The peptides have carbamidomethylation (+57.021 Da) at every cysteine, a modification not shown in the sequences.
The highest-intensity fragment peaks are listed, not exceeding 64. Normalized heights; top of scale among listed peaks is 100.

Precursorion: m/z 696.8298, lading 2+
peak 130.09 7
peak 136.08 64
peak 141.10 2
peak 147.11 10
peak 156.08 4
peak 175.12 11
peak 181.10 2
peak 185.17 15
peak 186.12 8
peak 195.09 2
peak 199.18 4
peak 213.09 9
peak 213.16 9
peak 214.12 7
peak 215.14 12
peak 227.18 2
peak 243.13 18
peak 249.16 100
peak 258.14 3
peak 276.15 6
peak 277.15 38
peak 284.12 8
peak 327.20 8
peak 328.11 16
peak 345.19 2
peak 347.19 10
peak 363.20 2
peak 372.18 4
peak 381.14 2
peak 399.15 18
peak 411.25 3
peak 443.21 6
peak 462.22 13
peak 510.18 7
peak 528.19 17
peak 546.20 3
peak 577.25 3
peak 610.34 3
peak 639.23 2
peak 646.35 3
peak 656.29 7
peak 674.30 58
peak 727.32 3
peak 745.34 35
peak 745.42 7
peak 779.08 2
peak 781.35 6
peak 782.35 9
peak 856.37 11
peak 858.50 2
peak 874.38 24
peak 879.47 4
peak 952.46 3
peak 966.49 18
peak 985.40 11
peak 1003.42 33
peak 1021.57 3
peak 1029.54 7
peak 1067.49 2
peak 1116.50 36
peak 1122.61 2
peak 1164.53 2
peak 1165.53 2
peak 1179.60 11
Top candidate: YIIEEAPDDAEK (confident)
PTMs: none
Monoisotopic mass: 1391.6456 Da
Precursor mass error: -0.4 ppm
Backbone bonds with an ion: 10 of 11
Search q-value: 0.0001
Protein match: Serine/threonine-protein phosphatase 6 regulatory subunit 3 (KK1_040273, A0A151R7J9)
Residues: 61-72
Species: Cajanus cajan
Neutral mass: 1391.645 Da
Interpreted peaks: 147.11: y1 | 276.15: y2 | 347.19: y3 | 462.22: y4 | 577.25: y5 | 674.30: y6 | 745.34: y7 | 874.38: y8 | 1003.42: y9 | 1116.50: y10 | 277.15: b2 | 130.09: y1-NH3 | 258.14: y2-H2O | 656.29: y6-H2O | 727.32: y7-H2O | 856.37: y8-H2O | 985.40: y9-H2O | 249.16: a2 | 199.18: internal-II-CO | 213.09: internal-PD | 215.14: internal-IE-CO | 227.18: internal-II | 243.13: internal-IE | 284.12: internal-APD | 328.11: internal-PDD | 372.18: internal-IEE | 399.15: internal-APDD | 443.21: internal-IEEA | 528.19: internal-PDDAE | 136.08: Y immonium

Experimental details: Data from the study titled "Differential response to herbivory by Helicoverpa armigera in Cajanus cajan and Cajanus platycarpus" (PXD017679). This one is from Cajanus cajan. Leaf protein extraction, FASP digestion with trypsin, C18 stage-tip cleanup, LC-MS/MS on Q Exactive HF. Enzymatic digestion was performed using trypsin. Acquisition was done on Q Exactive HF.